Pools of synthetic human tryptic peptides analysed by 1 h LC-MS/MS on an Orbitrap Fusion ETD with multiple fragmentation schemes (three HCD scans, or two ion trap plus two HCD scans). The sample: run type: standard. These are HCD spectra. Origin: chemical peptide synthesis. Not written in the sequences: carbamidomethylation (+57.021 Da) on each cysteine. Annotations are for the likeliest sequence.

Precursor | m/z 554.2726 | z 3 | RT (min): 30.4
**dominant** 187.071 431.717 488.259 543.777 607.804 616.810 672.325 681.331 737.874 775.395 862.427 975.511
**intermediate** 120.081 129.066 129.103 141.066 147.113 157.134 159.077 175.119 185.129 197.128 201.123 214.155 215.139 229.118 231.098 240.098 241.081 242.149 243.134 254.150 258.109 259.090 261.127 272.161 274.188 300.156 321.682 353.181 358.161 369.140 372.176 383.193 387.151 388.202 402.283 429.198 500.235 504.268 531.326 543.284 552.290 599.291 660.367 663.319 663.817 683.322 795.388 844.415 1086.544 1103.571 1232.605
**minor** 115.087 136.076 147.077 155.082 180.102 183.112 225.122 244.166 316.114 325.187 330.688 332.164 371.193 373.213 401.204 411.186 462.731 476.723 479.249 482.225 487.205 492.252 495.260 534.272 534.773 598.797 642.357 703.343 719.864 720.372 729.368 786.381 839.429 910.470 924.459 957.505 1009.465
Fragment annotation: {"y1": 175.119, "y2": 274.188, "y3": 402.283, "y4": 531.326, "y5": 660.367, "y5++": 330.688, "y6": 775.395, "y6++": 388.202, "y7": 862.427, "y7++": 431.717, "y8": 975.511, "y8++": 488.259, "y9": 1103.571, "y9++": 552.290, "y10": 1232.605, "y10++": 616.810, "y11++": 681.331, "y12++": 737.874, "y12+++": 492.252, "y13++": 795.388, "b2": 187.071, "b3": 300.156, "b4": 429.198, "y5-H2O": 642.357, "y5-H2O++": 321.682, "y7-H2O": 844.415, "y8-H2O": 957.505, "y8-H2O++": 479.249, "y9-NH3": 1086.544, "y9-H2O++": 543.284, "y9-NH3++": 543.777, "y10-H2O++": 607.804, "y11-H2O++": 672.325, "y13-H2O++": 786.381, "b4-H2O": 411.186, "a2": 159.077, "a3": 272.161, "a4": 401.204, "internal LS-H2O": 183.112, "internal LS": 201.123, "internal QL-CO": 214.155, "internal LE-CO": 215.139, "internal LE-H2O": 225.122, "internal DL": 229.118, "internal EQ-H2O": 240.098, "internal QL": 242.149, "internal LE": 243.134, "internal EQ": 258.109, "internal EQL-H2O": 353.181, "internal DLE": 358.161, "internal EEQ-H2O": 369.140, "internal EQL": 371.193, "internal LEE": 372.176, "internal EEQ": 387.151, "internal DLEE": 487.205, "internal LEEQ": 500.235}
Best candidate: ADLEEQLSDEEKVR (99%)
Modifications: none; Calculated monoisotopic mass: 1659.7952 Da; Error: +0.5 ppm; Share of listed intensity explained: 80%; Bond coverage: 13 of 13; Residues the ladder does not order: none